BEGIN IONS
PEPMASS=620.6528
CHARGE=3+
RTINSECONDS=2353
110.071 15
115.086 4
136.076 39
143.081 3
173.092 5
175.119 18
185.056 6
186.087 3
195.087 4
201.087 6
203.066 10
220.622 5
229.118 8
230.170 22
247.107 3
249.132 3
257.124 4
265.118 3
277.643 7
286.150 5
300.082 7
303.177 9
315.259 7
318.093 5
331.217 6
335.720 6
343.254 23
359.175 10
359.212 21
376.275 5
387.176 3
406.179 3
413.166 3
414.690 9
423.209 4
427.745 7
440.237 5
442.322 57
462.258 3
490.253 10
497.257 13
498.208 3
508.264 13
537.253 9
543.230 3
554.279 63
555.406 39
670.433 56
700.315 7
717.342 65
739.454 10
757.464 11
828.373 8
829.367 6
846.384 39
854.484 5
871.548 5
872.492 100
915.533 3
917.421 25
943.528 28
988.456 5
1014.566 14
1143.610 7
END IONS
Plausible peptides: {"[TMT6plex]-IVLDSDAAEYGGHQR": "99%"}
Chemical formula: C77[13C]4H127N22[15N]O27
Monoisotopic mass: 1858.9376 Da
Measured neutral mass: 1858.937 Da
Stretches of unproven order: none
Peak annotations: {"110.071": "H immonium", "115.086": "int AA-CO", "136.076": "Y immonium", "143.081": "int AA", "173.092": "int AE-CO", "175.119": "y1", "185.056": "int DS-H2O", "195.087": "int GH", "201.087": "int AE", "203.066": "int DS", "220.622": "y3++", "229.118": "int LD", "230.170": "whole tag", "249.132": "y4++", "277.643": "y5++", "286.150": "y2-NH3", "300.082": "int DSD-H2O", "303.177": "y2", "315.259": "a1", "318.093": "int DSD", "343.254": "b1", "359.175": "y6++", "414.690": "y7-H2O++", "423.209": "y3-NH3", "440.237": "y3", "442.322": "b2", "497.257": "y4", "537.253": "y5-NH3", "554.279": "y5", "555.406": "b3", "670.433": "b4", "700.315": "y6-NH3", "717.342": "y6", "739.454": "b5-H2O", "757.464": "b5", "828.373": "y7-H2O", "846.384": "y7", "854.484": "b6-H2O", "872.492": "b6", "915.533": "a7", "917.421": "y8", "943.528": "b7", "988.456": "y9", "1014.566": "b8", "1143.610": "b9"}

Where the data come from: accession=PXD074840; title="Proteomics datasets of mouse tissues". The sample analysed here came from Mus musculus. Sample details: strain: C57BL/6N; sex: male and female mixed in TMT set. The enzyme used for digestion was trypsin. Spectra were recorded on Orbitrap Exploris 240 using HCD fragmentation.